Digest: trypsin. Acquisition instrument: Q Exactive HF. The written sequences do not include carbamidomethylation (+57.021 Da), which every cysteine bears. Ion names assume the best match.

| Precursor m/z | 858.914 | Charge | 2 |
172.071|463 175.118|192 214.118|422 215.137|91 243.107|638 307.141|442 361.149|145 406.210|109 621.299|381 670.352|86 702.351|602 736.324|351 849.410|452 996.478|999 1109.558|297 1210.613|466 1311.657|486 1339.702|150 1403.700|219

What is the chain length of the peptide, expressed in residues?
15 residues in total.

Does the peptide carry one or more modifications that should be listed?
No reportable modification.

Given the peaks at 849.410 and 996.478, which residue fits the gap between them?
gap=147.068; residue=phenylalanine (F); residue mass=147.068

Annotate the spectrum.
307.141 -> y2 +CK, 406.210 -> y3 +V, 621.299 -> y5 +SQ, 736.324 -> y6 +D, 849.410 -> y7 +L, 996.478 -> y8 +F, 1109.558 -> y9 +L, 1210.613 -> y10 +T, 1311.657 -> y11 +T, 172.071 -> b2 +GN, 243.107 -> b3 +A, 215.137 -> internal-TL

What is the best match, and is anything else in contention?
GNAYTTLFLDSQVCK
Confidence: secure, 99%
Alternative assignments: none close